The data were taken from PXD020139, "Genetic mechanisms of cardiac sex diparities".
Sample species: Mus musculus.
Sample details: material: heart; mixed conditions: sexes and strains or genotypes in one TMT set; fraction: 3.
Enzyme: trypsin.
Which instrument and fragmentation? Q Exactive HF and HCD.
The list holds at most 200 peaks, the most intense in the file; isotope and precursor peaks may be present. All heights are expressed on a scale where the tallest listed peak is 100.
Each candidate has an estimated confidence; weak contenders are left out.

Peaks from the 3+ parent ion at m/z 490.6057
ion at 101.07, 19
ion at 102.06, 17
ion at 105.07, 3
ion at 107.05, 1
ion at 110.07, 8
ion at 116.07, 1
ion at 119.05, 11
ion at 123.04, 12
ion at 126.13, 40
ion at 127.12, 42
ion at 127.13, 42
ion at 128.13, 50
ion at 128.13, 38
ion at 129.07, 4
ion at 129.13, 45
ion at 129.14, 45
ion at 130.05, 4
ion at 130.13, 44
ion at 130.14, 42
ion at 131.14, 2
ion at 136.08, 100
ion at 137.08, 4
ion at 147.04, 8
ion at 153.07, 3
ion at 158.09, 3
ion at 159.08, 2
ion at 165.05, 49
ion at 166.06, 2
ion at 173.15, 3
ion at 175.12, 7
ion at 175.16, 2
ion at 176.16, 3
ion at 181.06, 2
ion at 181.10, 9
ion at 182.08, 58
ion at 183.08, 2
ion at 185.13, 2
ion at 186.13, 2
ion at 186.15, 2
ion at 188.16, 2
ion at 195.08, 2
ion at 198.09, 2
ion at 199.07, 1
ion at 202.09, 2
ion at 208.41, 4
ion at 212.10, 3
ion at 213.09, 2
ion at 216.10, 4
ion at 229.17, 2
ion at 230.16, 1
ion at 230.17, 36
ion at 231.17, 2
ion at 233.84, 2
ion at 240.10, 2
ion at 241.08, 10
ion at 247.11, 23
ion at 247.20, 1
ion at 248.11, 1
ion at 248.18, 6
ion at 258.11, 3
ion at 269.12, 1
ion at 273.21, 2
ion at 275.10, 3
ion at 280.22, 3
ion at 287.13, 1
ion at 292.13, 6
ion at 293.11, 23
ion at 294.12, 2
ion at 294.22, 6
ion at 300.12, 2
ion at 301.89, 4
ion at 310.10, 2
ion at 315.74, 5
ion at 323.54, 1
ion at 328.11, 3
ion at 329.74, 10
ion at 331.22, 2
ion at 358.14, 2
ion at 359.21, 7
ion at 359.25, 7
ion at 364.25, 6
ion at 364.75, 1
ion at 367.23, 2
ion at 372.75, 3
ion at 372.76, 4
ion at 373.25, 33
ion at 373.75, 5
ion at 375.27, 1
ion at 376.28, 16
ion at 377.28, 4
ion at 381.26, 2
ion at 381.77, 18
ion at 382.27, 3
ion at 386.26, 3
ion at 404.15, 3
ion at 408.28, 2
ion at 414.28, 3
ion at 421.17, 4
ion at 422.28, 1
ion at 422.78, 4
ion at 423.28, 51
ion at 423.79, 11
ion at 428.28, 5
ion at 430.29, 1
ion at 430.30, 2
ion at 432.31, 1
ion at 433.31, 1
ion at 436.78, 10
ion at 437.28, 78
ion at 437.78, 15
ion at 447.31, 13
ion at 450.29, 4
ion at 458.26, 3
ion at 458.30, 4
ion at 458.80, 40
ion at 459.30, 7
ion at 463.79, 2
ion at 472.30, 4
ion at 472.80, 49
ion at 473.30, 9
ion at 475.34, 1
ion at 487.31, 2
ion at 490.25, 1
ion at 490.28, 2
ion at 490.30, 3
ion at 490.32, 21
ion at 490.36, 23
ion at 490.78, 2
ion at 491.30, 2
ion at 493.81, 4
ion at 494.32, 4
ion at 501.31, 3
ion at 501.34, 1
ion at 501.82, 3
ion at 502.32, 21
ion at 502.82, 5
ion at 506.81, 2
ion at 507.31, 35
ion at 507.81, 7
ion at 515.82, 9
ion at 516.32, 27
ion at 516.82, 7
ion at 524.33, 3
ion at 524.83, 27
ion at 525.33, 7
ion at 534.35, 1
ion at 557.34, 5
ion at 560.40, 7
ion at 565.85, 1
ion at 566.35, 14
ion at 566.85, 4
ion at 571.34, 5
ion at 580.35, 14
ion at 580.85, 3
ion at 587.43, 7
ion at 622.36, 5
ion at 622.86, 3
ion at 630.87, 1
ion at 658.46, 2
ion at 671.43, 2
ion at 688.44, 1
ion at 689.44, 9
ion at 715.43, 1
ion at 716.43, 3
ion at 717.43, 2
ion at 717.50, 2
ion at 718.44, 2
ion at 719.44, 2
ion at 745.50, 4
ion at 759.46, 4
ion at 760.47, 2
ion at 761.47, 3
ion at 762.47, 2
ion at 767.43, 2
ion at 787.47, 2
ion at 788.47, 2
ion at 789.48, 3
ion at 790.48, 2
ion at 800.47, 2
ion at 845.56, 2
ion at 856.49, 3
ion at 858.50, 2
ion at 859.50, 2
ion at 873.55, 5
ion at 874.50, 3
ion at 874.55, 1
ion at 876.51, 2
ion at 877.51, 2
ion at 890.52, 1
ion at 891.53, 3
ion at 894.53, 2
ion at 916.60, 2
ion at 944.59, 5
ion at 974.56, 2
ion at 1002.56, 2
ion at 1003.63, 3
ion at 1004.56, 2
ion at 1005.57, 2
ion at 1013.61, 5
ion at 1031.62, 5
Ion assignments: 136.08: Y immonium; 437.28: b4++; 182.08: y1+; 128.13: reporter ion; 472.80: b5++; 129.13: reporter ion; 129.14: reporter ion; 130.13: reporter ion; 127.12: reporter ion; 127.13: reporter ion; 130.14: reporter ion; 126.13: reporter ion; 128.13: reporter ion; 230.17: tag ion; 507.31: b6-H2O++; 373.25: b3++; 516.32: b6++; 293.11: y2-H2O+; 101.07: Q immonium; 102.06: E immonium; 437.78: b4++ iso1; 580.35: b7++; 329.74: b2++; 473.30: b5++ iso1; 507.81: b6-H2O++ iso1; 516.82: b6++ iso1; 587.43: b1+; 364.25: b3-H2O++; 294.22: b1++; 428.28: b4-H2O++; 873.55: b4+; 944.59: b5+; 373.75: b3++ iso1; 571.34: b7-H2O++; 1013.61: b6-H2O+; 1031.62: b6+; 216.10: internal SQ; 745.50: b3+; 421.17: y3-H2O+; 137.08: Y immonium iso1; 258.11: internal QE; 580.85: b7++ iso1; 1003.63: a6+; 231.17: tag ion iso1; 198.09: internal SQ-H2O; 916.60: a5+; 183.08: y1+ iso1; 294.12: y2-H2O+ iso1; 658.46: b2+; 845.56: a4+; 240.10: internal QE-H2O; 463.79: b5-H2O++; 717.50: a3+; 131.14: reporter ion; 159.08: internal AS; 287.13: internal ASQ; 269.12: internal ASQ-H2O; 364.75: b3-H2O++ iso1; 874.55: b4+ iso1
Proposed sequence: [TMT6plex]-K[TMT6plex]ASQASQEY (confidence 99%)
Mods: a TMT 6/10/11-plex tag on the N-terminus and a TMT 6/10/11-plex tag on K1
Monoisotopic mass: 1468.7928 Da
Error: +1.7 ppm
Explained intensity: 58%
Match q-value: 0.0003
Protein match: Histone H2AX (H2ax, P27661)
Protein's organism: Mus musculus
Observed mass: 1468.795 Da